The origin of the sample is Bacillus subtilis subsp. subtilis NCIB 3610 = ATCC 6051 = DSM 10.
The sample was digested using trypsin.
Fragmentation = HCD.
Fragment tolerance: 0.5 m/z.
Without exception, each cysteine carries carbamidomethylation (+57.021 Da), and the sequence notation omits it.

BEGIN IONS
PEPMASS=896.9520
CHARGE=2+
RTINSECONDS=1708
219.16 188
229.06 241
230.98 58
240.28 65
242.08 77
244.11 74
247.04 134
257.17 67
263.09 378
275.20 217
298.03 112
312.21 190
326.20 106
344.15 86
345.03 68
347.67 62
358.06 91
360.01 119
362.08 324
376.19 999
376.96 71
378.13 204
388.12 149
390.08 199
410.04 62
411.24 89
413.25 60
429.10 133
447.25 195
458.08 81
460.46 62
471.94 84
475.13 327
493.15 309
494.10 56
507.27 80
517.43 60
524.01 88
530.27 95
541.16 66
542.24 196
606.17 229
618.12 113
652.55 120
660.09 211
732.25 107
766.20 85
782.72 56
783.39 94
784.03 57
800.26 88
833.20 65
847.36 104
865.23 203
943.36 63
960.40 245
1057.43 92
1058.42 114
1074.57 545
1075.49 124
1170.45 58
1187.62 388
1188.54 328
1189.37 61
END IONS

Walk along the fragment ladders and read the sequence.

At charge 2+, a precursor m/z of 896.9520 gives a neutral mass of 1791.889 Da.

y ions read from the C-terminal end; the starting point is water plus a proton (19.018):
y2 275.20: +256.18 = maybe K/Q + K/Q
y3 388.12: +112.92 = L/I
y4 517.43: +129.31 = E
y6 732.25: +214.82 = a gap that fits K/Q + S, or N + T (order open)
y8 960.40: +228.15 = a gap that fits D + L/I, or E + V, or M + P, or N + N (order open)
y9 1074.57: +114.17 = N
y10 1187.62: +113.05 = L/I
MH+ - last y ion: 605.28 = residues left unassigned

b ions, from the N-terminus, starting at a proton (1.007):
b2 229.06: +228.05 = a gap that fits D + L/I, or E + V, or M + P, or N + N (order open)
b3 376.19: +147.13 = maybe F, or M(+15.99)
b4 475.13: +98.94 = V
b5 606.17: +131.04 = M
b7 833.20: +227.03 = a gap that fits A + R, or K/Q + V, or L/I + N (order open)

Partial sequence: <gap 228.05><gap 147.13>VMLN<gap 228.15><gap 214.82>EL<gap 256.18>. Any L could be I.

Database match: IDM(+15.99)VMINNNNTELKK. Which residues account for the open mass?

ID weighs 228.111, for the gap of 228.05.
M(+15.99) weighs 147.035, for the gap of 147.13.
NN weighs 228.086, for the gap of 228.15.
NT weighs 215.091, for the gap of 214.82.
KK weighs 256.190, for the gap of 256.18.
Total: 1791.886 Da calculated, 1791.889 Da from the precursor.

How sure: high, 99%
Peak labels: 376.19 is b_3, 1074.57 is y_9, 1187.62 is y_10, 1188.54 is y_10 13C, 475.13 is b_4, 960.40 is y_8, 229.06 is b_2, 606.17 is b_5, 275.20 is y_2, 660.09 is y_11(2+), 447.25 is a_4, 388.12 is y_3, 1075.49 is y_9 13C, 732.25 is y_6, 358.06 is b_3-H2O, 257.17 is y_2-H2O, 833.20 is b_7, 943.36 is y_8-NH3, 517.43 is y_4